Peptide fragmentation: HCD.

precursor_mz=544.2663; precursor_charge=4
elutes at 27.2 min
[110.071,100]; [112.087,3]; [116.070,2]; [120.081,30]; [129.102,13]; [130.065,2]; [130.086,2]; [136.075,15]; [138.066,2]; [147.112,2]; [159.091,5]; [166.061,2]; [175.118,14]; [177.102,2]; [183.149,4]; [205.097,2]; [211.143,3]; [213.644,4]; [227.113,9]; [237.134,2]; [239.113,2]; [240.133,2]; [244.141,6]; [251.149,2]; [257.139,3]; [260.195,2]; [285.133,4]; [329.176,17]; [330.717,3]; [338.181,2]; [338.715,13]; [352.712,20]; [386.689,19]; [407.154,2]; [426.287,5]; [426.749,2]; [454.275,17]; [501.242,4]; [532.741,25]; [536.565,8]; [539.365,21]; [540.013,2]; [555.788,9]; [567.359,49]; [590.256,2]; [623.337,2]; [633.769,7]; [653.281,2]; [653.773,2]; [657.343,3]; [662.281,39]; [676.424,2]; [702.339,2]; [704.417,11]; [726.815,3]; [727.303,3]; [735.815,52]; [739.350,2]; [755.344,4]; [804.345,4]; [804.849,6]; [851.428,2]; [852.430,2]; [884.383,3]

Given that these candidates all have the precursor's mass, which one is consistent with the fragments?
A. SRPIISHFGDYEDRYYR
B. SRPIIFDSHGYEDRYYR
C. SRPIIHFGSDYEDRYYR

SRPIIHFGSDYEDRYYR, choice C. b and y ions matched to peaks: 14 for A, 13 for B and 19 for C.

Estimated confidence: 0.99
Marked peaks:
- 110.071: imm(H)
- 112.087: imm(R-17)
- 120.081: imm(F)
- 136.075: imm(Y)
- 175.118: y1
- 177.102: int(FG-28)
- 183.149: int(PI-28)
- 205.097: int(FG)
- 211.143: int(PI)
- 227.113: b2-17
- 244.141: b2
- 251.149: int(IH)
- 257.139: int(HF-28)
- 285.133: int(HF)
- 329.176: y4(2+)
- 338.181: y2
- 352.712: b6(2+)
- 386.689: y5(2+)
- 407.154: int(FGSD)
- 454.275: b4
- 501.242: y3
- 532.741: y7(2+)
- 536.565: y12(3+)
- 539.365: a5
- 540.013: precursor-17(4+)
- 555.788: b10(2+)
- 567.359: b5
- 590.256: y8(2+)
- 633.769: y9(2+)
- 653.281: y10-18(2+)
- 653.773: y10-17(2+)
- 657.343: y4
- 662.281: y10(2+)
- 676.424: a6
- 704.417: b6
- 726.815: y11-18(2+)
- 727.303: y11-17(2+)
- 735.815: y11(2+)
- 755.344: y5-17
- 804.345: y12(2+)
- 804.849: y12(2+) M+1
- 884.383: y6-17